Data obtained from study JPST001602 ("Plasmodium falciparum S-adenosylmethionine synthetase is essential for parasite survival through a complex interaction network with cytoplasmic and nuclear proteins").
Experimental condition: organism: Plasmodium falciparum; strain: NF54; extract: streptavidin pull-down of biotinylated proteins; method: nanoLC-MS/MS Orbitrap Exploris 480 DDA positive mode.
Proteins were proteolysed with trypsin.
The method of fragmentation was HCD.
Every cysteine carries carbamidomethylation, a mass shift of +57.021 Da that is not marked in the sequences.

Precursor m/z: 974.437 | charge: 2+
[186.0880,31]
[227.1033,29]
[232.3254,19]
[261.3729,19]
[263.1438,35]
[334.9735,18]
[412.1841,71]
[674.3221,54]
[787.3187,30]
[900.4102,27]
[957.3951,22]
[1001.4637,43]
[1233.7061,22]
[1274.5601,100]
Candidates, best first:
* NADNKEDLTSADPEGQIM (confidence 90%)
Mods: none | Calculated mass: 1946.8528 Da | Intensity explained: 81% | Bonds covered: 6 of 17 | Neutral mass: 1946.859 Da | Cleavage: one end was not made by the enzyme
Annotation:
- b12, 1274.56
- internal PEGQ, 412.18
- y6, 674.32
- b9, 1001.46
- y2, 263.14
- b2, 186.09
- b7, 787.32
- internal PE, 227.10
- b8, 900.41